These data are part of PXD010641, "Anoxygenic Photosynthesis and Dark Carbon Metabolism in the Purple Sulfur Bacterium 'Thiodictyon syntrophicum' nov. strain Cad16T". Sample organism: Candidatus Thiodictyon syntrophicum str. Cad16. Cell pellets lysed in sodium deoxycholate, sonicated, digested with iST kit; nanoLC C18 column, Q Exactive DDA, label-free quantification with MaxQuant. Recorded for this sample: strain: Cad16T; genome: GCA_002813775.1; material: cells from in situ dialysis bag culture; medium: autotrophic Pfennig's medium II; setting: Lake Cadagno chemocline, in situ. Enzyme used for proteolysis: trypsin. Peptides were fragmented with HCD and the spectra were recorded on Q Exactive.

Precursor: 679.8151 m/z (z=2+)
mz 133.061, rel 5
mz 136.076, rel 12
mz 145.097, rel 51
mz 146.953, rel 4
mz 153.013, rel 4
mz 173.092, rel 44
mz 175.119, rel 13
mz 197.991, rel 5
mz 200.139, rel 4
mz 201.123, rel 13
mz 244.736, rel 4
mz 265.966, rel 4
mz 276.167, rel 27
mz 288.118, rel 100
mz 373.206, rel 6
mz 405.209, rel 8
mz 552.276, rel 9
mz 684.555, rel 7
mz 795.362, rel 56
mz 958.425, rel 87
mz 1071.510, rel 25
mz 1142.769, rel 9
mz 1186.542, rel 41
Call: TADLYDQFETR (almost certain)
Modified residues: none
Chemical formula: C59H87N15O22
Theoretical neutral mass: 1357.6150 Da
Matched intensity: 88%
Protein: 4-hydroxy-4-methyl-2-oxoglutarate aldolase (THSYN_01095, A0A2K8U2P8)
Location: 5-15
Species: Candidatus Thiodictyon
Observed mass: 1357.616 Da
Residues the ladder does not order: T1-A2, D6-Q7
Peak identities:
y1: 175.12
y2: 276.17
y3: 405.21
y4: 552.28
y6: 795.36
y7: 958.43
y8: 1071.51
y9: 1186.54
b2: 173.09
b3: 288.12
a2: 145.10
Imm-Y: 136.08